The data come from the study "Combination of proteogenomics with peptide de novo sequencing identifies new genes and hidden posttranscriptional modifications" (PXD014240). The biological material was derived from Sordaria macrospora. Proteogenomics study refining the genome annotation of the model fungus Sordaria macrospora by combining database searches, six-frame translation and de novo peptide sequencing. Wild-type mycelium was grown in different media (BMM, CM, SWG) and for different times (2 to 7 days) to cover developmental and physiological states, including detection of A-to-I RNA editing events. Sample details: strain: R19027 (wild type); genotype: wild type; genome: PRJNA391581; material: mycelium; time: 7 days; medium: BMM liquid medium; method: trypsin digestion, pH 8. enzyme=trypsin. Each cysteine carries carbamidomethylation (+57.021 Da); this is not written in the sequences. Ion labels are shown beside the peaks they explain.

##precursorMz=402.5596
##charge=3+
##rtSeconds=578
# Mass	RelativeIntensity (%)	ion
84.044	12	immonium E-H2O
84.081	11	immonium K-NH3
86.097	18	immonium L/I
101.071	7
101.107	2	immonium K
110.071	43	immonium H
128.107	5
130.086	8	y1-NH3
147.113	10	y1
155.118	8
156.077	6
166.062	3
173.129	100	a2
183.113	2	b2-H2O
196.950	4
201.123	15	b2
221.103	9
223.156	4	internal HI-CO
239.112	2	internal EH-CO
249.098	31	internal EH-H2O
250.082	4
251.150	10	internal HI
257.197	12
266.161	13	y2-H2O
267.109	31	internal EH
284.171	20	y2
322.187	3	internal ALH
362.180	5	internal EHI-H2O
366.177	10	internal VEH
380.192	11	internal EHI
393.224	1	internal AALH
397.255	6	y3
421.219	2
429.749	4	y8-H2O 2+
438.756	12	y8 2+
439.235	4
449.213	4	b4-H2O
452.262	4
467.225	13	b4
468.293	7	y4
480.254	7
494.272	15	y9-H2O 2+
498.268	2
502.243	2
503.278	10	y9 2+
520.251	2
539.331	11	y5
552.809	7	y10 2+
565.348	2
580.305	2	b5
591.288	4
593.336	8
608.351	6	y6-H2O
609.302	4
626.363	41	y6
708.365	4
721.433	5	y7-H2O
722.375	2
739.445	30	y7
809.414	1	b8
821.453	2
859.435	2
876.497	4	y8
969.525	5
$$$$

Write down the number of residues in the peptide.
The peptide has 11 residues.

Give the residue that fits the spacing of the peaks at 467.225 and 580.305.
The gap is 113.080, which matches leucine or isoleucine (L/I), residue mass 113.084.

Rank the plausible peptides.
TVEHISAALHK
Match confidence: 0.99

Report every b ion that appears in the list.
b2, b4, b5 and b8.